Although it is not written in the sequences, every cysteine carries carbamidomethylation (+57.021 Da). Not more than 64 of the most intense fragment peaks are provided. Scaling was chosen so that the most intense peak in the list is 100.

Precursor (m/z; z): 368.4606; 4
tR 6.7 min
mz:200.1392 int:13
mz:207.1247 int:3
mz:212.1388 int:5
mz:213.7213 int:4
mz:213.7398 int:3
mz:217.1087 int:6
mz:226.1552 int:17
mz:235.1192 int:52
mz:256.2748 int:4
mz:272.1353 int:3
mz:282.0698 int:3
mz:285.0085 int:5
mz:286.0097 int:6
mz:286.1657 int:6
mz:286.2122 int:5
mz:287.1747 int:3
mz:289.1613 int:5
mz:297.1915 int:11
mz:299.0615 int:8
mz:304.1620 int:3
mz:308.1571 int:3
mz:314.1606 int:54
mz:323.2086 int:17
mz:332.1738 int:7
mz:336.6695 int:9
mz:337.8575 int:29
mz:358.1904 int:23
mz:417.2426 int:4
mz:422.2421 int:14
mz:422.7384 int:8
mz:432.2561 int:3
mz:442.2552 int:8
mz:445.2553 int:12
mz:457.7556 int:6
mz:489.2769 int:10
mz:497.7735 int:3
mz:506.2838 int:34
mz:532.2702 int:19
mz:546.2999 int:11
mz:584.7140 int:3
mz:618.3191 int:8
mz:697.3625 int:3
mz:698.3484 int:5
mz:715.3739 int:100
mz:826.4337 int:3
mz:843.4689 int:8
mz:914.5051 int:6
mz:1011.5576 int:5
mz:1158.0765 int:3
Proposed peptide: HPPKPAKPEK[Lactyl]NR (favoured)
Precursor neutral mass: 1469.813 Da
Identified fragments:
int(AK) 200.1392
a2 207.1247
b2-H2O 217.1087
int(PK) 226.1552
b2 235.1192
y2-NH3 272.1353
y2 289.1613
int(KPA) 297.1915
b3-H2O 314.1606
int(PPK) 323.2086
b3 332.1738
y8 3+ 337.8575
y5 2+ 358.1904
y6 2+ 422.2421
b4-H2O 442.2552
y11 3+ 445.2553
y7 2+ 457.7556
y3 489.2769
y8-NH3 2+ 497.7735
y8 2+ 506.2838
y4 618.3191
y5-H2O 697.3625
y5-NH3 698.3484
y5 715.3739
y6-NH3 826.4337
y6 843.4689
y7 914.5051
y8 1011.5576

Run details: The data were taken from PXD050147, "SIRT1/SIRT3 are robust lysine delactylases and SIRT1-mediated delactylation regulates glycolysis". The sample was obtained from Homo sapiens. Experimental condition: strain: HepG2; material: cells; health: hepatoblastoma; genotype: SIRT1 knockout; extract: lysine lactylation peptide enrichment (pan anti-Kla). Protease used: trypsin. Spectra from Q Exactive HF, fragmentation method HCD.